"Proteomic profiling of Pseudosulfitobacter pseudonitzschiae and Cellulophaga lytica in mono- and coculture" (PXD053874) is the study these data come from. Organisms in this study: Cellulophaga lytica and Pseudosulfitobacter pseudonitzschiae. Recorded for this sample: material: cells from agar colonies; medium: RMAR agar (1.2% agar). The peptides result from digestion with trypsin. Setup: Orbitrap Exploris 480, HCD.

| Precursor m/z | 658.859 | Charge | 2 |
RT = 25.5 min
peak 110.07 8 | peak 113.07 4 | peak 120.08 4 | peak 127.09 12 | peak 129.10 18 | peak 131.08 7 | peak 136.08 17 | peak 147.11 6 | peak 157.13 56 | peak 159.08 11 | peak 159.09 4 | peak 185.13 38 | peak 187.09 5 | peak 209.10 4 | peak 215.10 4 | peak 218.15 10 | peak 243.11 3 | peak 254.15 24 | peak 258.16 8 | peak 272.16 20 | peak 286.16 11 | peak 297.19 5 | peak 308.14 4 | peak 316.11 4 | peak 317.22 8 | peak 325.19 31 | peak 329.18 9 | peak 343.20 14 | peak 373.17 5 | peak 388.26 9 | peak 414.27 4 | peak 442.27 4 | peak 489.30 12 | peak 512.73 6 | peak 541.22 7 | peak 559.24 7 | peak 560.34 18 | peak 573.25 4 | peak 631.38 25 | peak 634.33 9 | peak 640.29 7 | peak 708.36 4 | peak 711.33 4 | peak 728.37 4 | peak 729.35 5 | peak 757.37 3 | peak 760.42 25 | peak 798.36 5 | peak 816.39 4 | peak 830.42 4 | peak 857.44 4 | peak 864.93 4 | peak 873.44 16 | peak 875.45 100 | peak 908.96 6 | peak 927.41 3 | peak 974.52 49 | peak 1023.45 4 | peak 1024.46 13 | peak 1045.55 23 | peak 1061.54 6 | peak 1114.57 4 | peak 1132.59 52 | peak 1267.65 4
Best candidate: ALSAVDEAATAVAK (confidence 99%)
PTMs: none
Calculated mass: 1315.6983 Da
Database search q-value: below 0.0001
Taxon: Cellulophaga lytica
Order not shown by the fragments: A1-L2
Peak annotations: {"129.10": "y1-H2O", "131.08": "internal SA-CO", "147.11": "y1", "157.13": "a2", "159.08": "internal SA", "185.13": "b2", "215.10": "internal VD", "218.15": "y2", "254.15": "b3-H2O", "272.16": "b3", "316.11": "internal DEA", "317.22": "y3", "325.19": "b4-H2O", "343.20": "b4", "373.17": "internal SAVD", "388.26": "y4", "414.27": "a5", "442.27": "b5", "489.30": "y5", "560.34": "y6", "631.38": "y7", "757.37": "b8", "760.42": "y8", "857.44": "y9-H2O", "875.45": "y9", "974.52": "y10", "1045.55": "y11", "1114.57": "y12-H2O", "1132.59": "y12"}